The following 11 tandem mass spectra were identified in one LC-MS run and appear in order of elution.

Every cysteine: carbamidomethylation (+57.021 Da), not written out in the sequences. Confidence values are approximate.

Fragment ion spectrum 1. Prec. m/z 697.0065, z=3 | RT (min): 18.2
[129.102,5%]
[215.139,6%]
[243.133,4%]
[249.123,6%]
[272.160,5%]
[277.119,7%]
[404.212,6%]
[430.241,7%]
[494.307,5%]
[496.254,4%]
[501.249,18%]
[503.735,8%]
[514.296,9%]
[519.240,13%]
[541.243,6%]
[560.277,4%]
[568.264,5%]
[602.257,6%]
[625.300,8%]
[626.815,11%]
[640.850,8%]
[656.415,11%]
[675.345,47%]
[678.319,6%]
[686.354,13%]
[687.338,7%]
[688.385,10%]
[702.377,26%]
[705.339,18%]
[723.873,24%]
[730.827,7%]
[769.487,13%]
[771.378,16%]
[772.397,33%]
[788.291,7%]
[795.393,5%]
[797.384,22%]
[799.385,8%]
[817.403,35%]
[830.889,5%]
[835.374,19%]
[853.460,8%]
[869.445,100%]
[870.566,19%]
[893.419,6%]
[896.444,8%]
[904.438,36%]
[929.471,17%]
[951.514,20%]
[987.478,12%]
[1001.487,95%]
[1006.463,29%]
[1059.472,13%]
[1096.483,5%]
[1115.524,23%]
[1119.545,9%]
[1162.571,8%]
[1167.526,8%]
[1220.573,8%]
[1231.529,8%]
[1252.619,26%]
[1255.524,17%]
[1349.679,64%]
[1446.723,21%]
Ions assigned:
m/z 129.102: y1-H2O
m/z 215.139: a2
m/z 243.133: b2
m/z 560.277: y5-CH4SO
m/z 730.827: y13^2
m/z 771.378: y7-CH4SO
m/z 817.403: b15-H2O^2
m/z 830.889: y15^2
m/z 835.374: y7
m/z 1059.472: y9
Candidate: LESVTVTQATSHPNWSM(ox)GK (confidence 0.90)

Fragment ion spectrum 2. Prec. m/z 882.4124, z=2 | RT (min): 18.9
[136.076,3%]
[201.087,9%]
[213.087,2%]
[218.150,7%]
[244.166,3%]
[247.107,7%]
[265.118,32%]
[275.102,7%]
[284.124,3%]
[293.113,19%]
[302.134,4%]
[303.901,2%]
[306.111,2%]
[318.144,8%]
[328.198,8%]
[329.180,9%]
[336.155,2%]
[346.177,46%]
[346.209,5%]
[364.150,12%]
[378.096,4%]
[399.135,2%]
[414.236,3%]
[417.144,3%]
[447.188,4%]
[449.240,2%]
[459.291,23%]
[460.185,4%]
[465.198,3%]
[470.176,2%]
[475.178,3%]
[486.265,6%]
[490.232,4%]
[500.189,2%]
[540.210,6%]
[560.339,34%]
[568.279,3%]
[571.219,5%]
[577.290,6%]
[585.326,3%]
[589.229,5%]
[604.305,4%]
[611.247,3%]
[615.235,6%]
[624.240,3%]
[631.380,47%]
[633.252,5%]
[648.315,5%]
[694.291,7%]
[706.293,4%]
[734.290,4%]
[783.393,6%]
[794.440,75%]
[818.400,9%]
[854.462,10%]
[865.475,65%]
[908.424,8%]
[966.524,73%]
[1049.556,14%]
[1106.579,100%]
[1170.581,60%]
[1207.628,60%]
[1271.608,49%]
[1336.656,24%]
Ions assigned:
m/z 136.076: Y immonium
m/z 201.087: int(AE)
m/z 218.150: y2
m/z 265.118: a2
m/z 275.102: b2-H2O
m/z 284.124: int(AET-H2O)
m/z 293.113: b2
m/z 302.134: int(AET)
m/z 306.111: int(TGM(ox))
m/z 328.198: y3-H2O
m/z 329.180: y3-NH3
m/z 336.155: a3
m/z 346.209: y3
m/z 364.150: b3
m/z 414.236: int(ATLQ)
m/z 449.240: int(YATL)
m/z 459.291: y4
m/z 465.198: int(YAET)
m/z 475.178: b4-H2O
m/z 560.339: y5
m/z 631.380: y6
m/z 633.252: b6-H2O
m/z 794.440: y7
m/z 865.475: y8
m/z 966.524: y9
m/z 1049.556: y10-CH4SO
m/z 1106.579: y11-CH4SO
m/z 1170.581: y11
m/z 1207.628: y12-CH4SO
Candidate: EYAETGM(ox)TAYATLQAK (confidence 0.99)

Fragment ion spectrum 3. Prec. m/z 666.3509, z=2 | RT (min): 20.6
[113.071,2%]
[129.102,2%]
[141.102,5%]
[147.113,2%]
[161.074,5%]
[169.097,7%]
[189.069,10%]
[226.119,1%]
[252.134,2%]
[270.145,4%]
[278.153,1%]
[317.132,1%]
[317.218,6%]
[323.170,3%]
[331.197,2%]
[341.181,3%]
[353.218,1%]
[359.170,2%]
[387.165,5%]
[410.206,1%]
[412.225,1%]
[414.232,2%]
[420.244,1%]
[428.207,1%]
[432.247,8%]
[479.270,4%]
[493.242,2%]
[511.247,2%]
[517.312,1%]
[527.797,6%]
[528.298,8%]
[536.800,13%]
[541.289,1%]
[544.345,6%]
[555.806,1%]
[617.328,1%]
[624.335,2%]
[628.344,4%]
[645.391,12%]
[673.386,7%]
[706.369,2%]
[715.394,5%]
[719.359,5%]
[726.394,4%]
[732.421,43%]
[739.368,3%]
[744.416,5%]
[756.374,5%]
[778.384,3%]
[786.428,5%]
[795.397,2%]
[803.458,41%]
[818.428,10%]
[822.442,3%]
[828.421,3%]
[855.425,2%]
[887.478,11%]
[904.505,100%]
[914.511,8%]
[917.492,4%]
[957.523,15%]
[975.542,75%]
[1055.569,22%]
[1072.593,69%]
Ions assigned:
m/z 129.102: y1-H2O
m/z 141.102: int(AP-CO)
m/z 147.113: y1
m/z 161.074: a2
m/z 169.097: int(AP)
m/z 189.069: b2
m/z 252.134: int(PAT-H2O)
m/z 270.145: int(PAT)
m/z 317.218: y3
m/z 341.181: int(APAT)
m/z 414.232: y4-NH3
m/z 479.270: y10-H2O^2
m/z 527.797: y11-H2O^2
m/z 536.800: y11^2
m/z 544.345: y5
m/z 645.391: y6
m/z 715.394: y7-NH3
m/z 732.421: y7
m/z 786.428: y8-NH3
m/z 803.458: y8
m/z 887.478: y9-NH3
m/z 904.505: y9
m/z 957.523: y10-H2O
m/z 975.542: y10
m/z 1055.569: y11-NH3
m/z 1072.593: y11
Candidate: GMAPATASTLNGLK (confidence 0.99)

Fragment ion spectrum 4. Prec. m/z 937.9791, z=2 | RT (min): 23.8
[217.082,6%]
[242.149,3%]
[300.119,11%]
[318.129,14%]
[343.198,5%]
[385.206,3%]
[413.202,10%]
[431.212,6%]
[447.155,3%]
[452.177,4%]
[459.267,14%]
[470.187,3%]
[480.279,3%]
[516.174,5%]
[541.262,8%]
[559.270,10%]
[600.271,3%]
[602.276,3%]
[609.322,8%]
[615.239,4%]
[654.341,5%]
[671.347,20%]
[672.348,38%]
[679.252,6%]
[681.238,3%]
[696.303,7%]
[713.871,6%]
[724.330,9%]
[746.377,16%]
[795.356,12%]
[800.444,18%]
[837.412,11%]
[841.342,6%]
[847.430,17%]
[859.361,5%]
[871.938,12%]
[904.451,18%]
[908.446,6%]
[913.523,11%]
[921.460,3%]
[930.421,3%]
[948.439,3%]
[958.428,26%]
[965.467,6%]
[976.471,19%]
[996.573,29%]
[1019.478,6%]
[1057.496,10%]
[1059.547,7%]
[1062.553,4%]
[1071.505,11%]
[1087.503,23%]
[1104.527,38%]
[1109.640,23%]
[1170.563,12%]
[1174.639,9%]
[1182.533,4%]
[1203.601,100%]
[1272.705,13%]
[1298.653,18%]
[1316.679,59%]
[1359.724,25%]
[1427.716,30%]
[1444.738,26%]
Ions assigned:
m/z 217.082: b2
m/z 242.149: int(LQ)
m/z 300.119: b3-H2O
m/z 318.129: b3
m/z 343.198: int(TLQ)
m/z 413.202: b4-H2O
m/z 431.212: b4
m/z 480.279: y4
m/z 541.262: b5-H2O
m/z 559.270: b5
m/z 609.322: y5
m/z 654.341: b6-H2O
m/z 672.348: b6
m/z 713.871: y12-H2O^2
m/z 746.377: y6
m/z 847.430: y7
m/z 976.471: y8
m/z 1087.503: y9-NH3
m/z 1104.527: y9
m/z 1203.601: y10
m/z 1316.679: y11
m/z 1427.716: y12-NH3
m/z 1444.738: y12
Candidate: SETLQIVQETHEAYVK (confidence 0.99)

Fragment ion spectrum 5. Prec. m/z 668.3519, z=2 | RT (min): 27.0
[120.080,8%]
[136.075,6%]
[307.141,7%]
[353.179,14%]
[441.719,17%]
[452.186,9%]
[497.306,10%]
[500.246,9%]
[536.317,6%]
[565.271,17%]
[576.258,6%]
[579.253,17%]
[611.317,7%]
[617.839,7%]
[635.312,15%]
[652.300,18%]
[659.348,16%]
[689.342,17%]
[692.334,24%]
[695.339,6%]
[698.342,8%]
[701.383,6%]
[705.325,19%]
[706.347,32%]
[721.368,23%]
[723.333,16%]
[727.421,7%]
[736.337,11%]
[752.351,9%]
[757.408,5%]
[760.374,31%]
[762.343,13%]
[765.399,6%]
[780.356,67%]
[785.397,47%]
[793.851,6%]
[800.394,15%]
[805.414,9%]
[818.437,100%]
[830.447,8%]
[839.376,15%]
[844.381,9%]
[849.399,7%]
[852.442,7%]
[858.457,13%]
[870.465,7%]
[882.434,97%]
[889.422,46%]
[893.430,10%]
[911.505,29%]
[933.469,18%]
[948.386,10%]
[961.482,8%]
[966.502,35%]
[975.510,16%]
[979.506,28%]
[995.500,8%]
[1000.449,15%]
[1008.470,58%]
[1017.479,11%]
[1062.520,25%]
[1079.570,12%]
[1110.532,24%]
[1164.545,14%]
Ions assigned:
m/z 120.080: F immonium
m/z 307.141: y2
m/z 353.179: b3-NH3
m/z 500.246: b4-NH3
m/z 635.312: y5
m/z 659.348: precursor-H2O^2
m/z 689.342: y6-NH3
m/z 706.347: y6
m/z 966.502: y8
Candidate: QQLFLATQVCK (confidence 0.90)

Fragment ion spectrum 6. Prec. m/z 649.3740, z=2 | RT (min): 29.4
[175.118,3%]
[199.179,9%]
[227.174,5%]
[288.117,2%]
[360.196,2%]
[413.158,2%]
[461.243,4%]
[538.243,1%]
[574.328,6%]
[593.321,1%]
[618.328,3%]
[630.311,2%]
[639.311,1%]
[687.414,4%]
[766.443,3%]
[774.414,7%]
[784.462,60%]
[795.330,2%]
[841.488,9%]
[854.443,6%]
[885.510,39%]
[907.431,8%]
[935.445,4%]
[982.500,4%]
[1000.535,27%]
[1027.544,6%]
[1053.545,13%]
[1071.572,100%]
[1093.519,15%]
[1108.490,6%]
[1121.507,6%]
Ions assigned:
m/z 175.118: y1
m/z 199.179: a2
m/z 227.174: b2
m/z 288.117: int(ADT)
m/z 360.196: y3
m/z 461.243: y4
m/z 574.328: y5
m/z 593.321: b6-H2O
m/z 687.414: y6
m/z 784.462: y7
m/z 885.510: y8
m/z 1000.535: y9
m/z 1071.572: y10
Candidate: LIADTPLLTGQR (confidence 0.99)

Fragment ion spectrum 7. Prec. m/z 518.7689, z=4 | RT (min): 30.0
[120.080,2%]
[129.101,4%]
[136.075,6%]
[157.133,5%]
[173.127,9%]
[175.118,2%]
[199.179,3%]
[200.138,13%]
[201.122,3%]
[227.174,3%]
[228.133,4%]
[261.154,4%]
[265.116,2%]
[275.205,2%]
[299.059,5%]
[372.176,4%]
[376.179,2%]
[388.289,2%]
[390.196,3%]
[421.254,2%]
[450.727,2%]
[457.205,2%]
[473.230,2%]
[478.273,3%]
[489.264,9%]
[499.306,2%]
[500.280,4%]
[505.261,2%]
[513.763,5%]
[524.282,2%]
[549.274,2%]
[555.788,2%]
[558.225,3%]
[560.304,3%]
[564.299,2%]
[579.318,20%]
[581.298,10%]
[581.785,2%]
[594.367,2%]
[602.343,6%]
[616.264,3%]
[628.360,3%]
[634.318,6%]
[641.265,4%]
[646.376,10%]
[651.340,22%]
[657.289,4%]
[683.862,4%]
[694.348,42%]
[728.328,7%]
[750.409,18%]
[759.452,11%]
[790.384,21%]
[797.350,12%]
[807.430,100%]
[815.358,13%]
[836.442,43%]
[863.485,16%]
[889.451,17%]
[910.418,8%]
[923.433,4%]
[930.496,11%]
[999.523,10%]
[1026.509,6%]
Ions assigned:
m/z 129.101: y1-H2O
m/z 136.075: Y immonium
m/z 265.116: a2
m/z 275.205: y2
m/z 388.289: y3
m/z 558.225: b4
m/z 564.299: y9-NH3^2
m/z 628.360: y5-H2O
m/z 646.376: y5
m/z 657.289: b5
m/z 728.328: b6
m/z 759.452: y6
m/z 797.350: b7-H2O
m/z 815.358: b7
m/z 999.523: y8-NH3
Candidate: YEQHVASLQQELEELKK (confidence 0.99)

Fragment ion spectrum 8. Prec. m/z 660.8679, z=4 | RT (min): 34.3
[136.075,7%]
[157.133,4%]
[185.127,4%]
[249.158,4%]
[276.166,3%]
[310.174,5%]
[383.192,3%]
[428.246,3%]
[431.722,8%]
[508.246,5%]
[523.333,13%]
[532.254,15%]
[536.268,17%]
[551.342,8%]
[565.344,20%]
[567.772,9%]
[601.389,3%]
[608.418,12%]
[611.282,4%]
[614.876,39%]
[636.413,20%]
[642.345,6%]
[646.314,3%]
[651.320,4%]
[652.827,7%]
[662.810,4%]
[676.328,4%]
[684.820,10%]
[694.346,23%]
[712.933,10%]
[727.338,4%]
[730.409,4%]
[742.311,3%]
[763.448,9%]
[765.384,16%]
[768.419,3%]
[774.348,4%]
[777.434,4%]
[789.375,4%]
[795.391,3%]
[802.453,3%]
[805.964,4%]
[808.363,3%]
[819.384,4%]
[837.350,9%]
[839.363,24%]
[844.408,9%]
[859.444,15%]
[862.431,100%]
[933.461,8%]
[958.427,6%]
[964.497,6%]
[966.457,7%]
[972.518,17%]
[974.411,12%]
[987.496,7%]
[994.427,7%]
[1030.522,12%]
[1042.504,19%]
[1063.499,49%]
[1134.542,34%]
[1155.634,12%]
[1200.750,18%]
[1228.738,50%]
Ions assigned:
m/z 383.192: y7^2
m/z 431.722: y8^2
m/z 508.246: y4
m/z 565.344: b11^2
m/z 614.876: b12^2
m/z 676.328: y6-H2O
m/z 694.346: y6
m/z 712.933: b14^2
m/z 763.448: b7
m/z 765.384: y7
m/z 777.434: y23^3
m/z 805.964: b16^2
m/z 862.431: y8
m/z 933.461: y9
m/z 1030.522: y10
m/z 1200.750: a12
m/z 1228.738: b12
Candidate: RPGNKPIPGLVVPVEGPAPASVGEFR (confidence 0.90)

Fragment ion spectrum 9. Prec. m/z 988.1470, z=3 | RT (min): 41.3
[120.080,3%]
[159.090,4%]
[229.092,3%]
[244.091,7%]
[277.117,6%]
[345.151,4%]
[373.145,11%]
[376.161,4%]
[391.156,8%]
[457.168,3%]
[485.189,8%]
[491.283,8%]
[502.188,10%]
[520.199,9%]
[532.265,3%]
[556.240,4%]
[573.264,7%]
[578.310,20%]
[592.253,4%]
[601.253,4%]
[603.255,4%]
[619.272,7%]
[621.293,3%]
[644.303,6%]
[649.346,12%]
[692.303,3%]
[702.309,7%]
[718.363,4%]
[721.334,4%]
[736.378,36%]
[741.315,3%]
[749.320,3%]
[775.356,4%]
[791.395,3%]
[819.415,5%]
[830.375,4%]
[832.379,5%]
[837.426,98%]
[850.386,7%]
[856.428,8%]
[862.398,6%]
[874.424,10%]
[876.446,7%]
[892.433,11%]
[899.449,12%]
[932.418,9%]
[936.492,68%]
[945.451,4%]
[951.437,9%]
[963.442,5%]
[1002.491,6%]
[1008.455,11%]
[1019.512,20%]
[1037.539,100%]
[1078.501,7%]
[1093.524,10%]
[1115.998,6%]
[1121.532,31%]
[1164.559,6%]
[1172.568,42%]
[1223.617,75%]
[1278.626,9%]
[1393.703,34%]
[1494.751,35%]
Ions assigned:
m/z 120.080: F immonium
m/z 159.090: W immonium
m/z 244.091: b2
m/z 277.117: int(FE)
m/z 373.145: b3-H2O
m/z 391.156: b3
m/z 491.283: y5
m/z 502.188: b4-H2O
m/z 520.199: b4
m/z 578.310: y6
m/z 601.253: b5-H2O
m/z 619.272: b5
m/z 649.346: y7
m/z 702.309: b6-H2O
m/z 718.363: y8-H2O
m/z 736.378: y8
m/z 819.415: y9-H2O
m/z 837.426: y9
m/z 936.492: y10
m/z 963.442: b17^2
m/z 1037.539: y11
m/z 1172.568: y23^2
m/z 1223.617: y12
Candidate: ENFEVTGATFDKETGLWTVTSASGTSVK (confidence 0.99)

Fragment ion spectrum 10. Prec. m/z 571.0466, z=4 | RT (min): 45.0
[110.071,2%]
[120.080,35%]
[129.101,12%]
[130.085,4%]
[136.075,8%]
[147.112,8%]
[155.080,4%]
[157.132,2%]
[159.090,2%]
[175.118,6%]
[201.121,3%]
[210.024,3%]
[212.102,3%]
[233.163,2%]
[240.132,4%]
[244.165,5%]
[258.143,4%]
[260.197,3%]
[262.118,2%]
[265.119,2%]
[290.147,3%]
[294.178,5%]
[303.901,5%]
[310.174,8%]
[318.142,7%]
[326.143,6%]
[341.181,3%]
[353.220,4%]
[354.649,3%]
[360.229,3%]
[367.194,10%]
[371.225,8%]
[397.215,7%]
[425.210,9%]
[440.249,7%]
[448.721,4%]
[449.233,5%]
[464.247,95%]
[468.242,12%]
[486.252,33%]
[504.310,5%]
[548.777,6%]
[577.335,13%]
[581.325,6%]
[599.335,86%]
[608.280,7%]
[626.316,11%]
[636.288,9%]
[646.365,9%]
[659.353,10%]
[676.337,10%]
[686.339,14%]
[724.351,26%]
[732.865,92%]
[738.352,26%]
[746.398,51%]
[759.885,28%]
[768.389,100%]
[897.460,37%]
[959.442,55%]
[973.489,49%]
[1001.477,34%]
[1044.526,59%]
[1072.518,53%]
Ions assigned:
m/z 120.080: F immonium
m/z 129.101: y1-H2O
m/z 130.085: y1-NH3
m/z 136.075: Y immonium
m/z 147.112: y1
m/z 155.080: int(PG)
m/z 240.132: b2-H2O
m/z 258.143: b2
m/z 262.118: int(FN)
m/z 310.174: y2
m/z 318.142: int(PGY)
m/z 353.220: b3-H2O
m/z 367.194: y3
m/z 371.225: b3
m/z 464.247: y4
m/z 468.242: b4-H2O
m/z 486.252: b4
m/z 577.335: y5
m/z 581.325: b5-H2O
m/z 599.335: b5
m/z 626.316: y10^2
m/z 724.351: y12-NH3^2
m/z 732.865: y12^2
m/z 746.398: b6
m/z 768.389: y13^2
Candidate: KELDLFANVRPCFNLPGYK (confidence 0.99)

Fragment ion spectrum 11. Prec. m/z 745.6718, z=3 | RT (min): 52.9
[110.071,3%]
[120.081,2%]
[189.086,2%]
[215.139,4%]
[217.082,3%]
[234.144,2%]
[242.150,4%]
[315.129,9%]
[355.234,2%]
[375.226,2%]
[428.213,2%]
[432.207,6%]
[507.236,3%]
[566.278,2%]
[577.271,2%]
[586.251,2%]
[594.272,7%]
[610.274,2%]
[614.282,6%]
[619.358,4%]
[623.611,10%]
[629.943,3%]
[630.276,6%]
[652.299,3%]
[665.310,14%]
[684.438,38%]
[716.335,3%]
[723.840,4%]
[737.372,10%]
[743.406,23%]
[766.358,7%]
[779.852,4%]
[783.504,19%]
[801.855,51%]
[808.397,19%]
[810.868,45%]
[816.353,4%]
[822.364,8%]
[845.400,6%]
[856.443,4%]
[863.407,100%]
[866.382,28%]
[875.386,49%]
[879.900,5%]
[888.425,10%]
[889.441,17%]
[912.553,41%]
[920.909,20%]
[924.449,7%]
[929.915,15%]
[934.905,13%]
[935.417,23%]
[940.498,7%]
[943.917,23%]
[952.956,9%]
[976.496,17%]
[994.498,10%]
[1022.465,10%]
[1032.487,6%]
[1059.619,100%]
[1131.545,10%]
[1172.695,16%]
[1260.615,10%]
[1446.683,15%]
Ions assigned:
m/z 110.071: H immonium
m/z 120.081: F immonium
m/z 189.086: a2
m/z 217.082: b2
m/z 375.226: y3
m/z 566.278: y9^2
m/z 723.840: y11^2
m/z 737.372: y6
m/z 879.900: y14-NH3^2
m/z 888.425: y14^2
m/z 976.496: y8-H2O
m/z 994.498: y8
m/z 1131.545: y9
m/z 1260.615: y10
m/z 1446.683: y11
Candidate: TDDGAETVWEHWATNFVEK (confidence 0.90)

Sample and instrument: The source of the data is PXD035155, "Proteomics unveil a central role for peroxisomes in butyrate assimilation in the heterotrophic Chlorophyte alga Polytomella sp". Sample: Polytomella sp. SAG 198.80. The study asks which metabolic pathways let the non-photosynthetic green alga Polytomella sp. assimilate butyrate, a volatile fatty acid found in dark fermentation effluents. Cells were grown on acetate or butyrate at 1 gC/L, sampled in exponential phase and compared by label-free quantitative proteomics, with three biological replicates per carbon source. Total cell proteins stacked in 12% SDS-PAGE, in-gel trypsin digestion; nanoLC-MS/MS on Ultimate 3000 RSLCnano with C18 column (80 min gradient) and Q Exactive HF; label-free MS1 quantification. The sample was digested using trypsin. Measurements were performed with Q Exactive HF as the instrument.